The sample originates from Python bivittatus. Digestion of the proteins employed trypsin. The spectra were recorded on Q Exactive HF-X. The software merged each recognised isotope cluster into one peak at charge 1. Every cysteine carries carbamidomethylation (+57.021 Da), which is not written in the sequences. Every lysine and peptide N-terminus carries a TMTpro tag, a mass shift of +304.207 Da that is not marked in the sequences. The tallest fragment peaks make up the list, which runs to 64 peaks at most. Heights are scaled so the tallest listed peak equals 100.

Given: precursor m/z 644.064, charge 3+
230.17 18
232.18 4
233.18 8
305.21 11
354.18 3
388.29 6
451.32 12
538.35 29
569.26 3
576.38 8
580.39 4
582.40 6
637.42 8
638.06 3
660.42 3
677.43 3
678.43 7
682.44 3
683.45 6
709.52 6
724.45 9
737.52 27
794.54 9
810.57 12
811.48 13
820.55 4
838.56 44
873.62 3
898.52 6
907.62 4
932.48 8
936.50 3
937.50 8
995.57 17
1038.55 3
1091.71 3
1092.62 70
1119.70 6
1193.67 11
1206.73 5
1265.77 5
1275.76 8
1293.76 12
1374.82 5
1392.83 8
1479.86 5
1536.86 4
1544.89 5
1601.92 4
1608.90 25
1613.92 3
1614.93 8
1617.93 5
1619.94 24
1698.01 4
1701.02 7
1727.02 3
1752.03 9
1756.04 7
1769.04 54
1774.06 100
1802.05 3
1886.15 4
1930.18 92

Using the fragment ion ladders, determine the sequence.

The precursor at m/z 644.064 with charge 3+ has a neutral mass of 1929.170 Da.

y series (read from the C-terminus; start 19.018, water plus a proton):
y1 451.32: +432.30 = K(+304.21)
y2 538.35: +87.03 = S
y3 637.42: +99.07 = V
y4 724.45: +87.03 = S
y5 811.48: +87.03 = S
y6 898.52: +87.04 = S
y7 995.57: +97.05 = P
y8 1092.62: +97.05 = P
y9 1193.67: +101.05 = T
The gap from the last y ion to the whole peptide (MH+) is 736.51, which corresponds to K(+304.21) with the terminal +304.21

From a start of one proton (1.007), the b ions read from the N-terminal end:
b1 737.52: +736.51 = K(+304.21) with the terminal +304.21
b2 838.56: +101.04 = T
b? 1119.70: +281.14 = an open gap
b? 1206.73: +87.03 = S
b? 1293.76: +87.03 = S
b? 1392.83: +99.07 = V
b? 1479.86: +87.03 = S
MH+ less water exceeds the last b ion by 432.31, corresponding to K(+304.21)

The sequence assigned to this spectrum is KTPPSSSVSK, and its computed mass is 1929.172 Da.

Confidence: 0.99
Fragment matches:
305.21 intact tag
451.32 y1+
538.35 y2+
637.42 y3+
638.06 precursor-H2O+++
709.52 a1+
724.45 y4+
737.52 b1+
810.57 a2+
811.48 y5+
820.55 b2-H2O+
838.56 b2+
898.52 y6+
907.62 a3+
995.57 y7+
1091.71 a5+
1092.62 y8+
1119.70 b5+
1193.67 y9+
1206.73 b6+
1265.77 a7+
1275.76 b7-H2O+
1293.76 b7+
1374.82 b8-H2O+
1392.83 b8+
1479.86 b9+
1930.18 precursor+